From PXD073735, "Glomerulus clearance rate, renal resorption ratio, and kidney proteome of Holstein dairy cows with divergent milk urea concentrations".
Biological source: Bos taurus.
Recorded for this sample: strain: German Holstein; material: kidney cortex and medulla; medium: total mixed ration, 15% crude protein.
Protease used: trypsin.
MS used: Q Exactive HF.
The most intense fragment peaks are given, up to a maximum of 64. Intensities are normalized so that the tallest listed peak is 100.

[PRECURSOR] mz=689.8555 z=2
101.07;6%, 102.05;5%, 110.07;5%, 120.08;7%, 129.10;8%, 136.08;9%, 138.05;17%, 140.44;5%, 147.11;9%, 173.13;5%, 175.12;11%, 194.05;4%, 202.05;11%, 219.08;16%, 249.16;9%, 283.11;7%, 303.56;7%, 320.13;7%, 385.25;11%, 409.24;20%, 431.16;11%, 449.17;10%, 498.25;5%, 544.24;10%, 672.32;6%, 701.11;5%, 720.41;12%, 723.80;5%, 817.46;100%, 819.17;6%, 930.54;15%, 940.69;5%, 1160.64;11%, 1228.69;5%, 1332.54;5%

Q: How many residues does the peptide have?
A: Residue count: 12.

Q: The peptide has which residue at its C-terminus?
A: Arginine (R).

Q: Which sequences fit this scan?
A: AM(ox)TELPPTHPIR 0.90

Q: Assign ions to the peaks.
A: 817.46: y_7 | 409.24: y_7(2+) | 219.08: b_2 | 930.54: y_8 | 720.41: y_6 | 1160.64: y_10 | 385.25: y_3 | 431.16: b_4-H2O | 175.12: y_1 | 544.24: b_5-H2O | 449.17: b_4 | 320.13: b_3 | 102.05: immonium E | 498.25: b_5-CH4SO | 110.07: immonium H

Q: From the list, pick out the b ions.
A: b2, b3 and b4.

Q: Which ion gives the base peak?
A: The peak at m/z 817.46 belongs to y_7, i.e. the last 7 residues (PPTHPIR), charge 1+.

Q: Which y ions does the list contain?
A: y1, y3, y6, y7, y8 and y10.

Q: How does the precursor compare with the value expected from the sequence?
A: The mass error is -8.0 ppm, as the calculated m/z is 689.8610.